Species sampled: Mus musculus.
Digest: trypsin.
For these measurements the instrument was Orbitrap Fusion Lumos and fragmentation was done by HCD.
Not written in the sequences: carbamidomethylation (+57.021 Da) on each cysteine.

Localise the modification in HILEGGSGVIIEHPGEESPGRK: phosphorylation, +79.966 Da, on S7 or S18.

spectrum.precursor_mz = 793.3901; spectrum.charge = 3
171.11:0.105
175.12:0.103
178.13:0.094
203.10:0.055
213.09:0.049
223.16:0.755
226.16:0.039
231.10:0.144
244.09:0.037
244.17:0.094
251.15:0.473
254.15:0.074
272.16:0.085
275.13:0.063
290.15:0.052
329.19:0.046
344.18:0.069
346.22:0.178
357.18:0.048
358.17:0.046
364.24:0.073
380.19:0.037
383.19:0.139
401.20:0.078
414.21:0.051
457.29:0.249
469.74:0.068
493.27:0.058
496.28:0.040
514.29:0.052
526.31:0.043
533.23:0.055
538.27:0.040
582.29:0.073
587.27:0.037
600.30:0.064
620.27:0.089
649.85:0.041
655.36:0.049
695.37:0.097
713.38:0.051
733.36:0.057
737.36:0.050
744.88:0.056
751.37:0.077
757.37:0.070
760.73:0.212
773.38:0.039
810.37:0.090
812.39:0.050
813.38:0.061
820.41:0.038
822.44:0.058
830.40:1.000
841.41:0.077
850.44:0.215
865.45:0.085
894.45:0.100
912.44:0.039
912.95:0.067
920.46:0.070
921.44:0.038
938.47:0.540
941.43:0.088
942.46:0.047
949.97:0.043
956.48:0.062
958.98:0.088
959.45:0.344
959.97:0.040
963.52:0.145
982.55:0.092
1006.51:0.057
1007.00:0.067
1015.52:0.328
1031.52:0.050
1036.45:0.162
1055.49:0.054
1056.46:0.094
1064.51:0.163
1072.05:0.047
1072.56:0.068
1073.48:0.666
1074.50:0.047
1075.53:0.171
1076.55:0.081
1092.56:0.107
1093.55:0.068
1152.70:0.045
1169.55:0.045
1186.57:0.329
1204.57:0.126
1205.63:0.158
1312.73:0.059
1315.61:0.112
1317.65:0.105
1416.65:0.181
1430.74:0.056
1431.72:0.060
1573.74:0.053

Judged by b9 at 850.44, y9 at 1036.45 and b12 at 1205.63, the fit is to S18 and not to S7. Result: site S18, HILEGGSGVIIEHPGEES(ph)PGRK.

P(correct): 99%
Labelled peaks:
ion	m/z
y4	457.29
y9	1036.45
y20++	1064.51
b2 +HI	251.15
b3 +L	364.24
b4 +E	493.27
b8	751.37
b9 +V	850.44
b10 +I	963.52
b12 +IE	1205.63
y5-H3PO4	526.31
y6-H3PO4	655.36
y8-H3PO4	841.41
y9-H3PO4	938.47
y9-H3PO4++	469.74
y10-H3PO4	1075.53
y10-H3PO4++	538.27
y11-H3PO4	1204.57
y12-H3PO4	1317.65
y13-H3PO4	1430.74
y18-H3PO4++	894.45
y19-H3PO4++	958.98
y20-H3PO4++	1015.52
y20-H2O++	1055.49
y21-H3PO4++	1072.05
b3-H2O	346.22
b8-H2O	733.36
b18-H3PO4++	912.44
a2	223.16
parent-H3PO4+++	760.73
internal EGG	244.09
internal LEGG	357.18
internal IEH	380.19
b18-H3PO4++ isotope	912.95
y21-H3PO4++ isotope	1072.56
Further peaks fit a co-eluting peptide: AVTELNEPLSNEDR [z=2] - b2 171.11, y1 175.12, y2 290.15, b4 401.20, y4 533.23, y5 620.27, b7 757.37, y7 830.40, y9 1073.48, y10 1186.57, y11 1315.61, y12 1416.65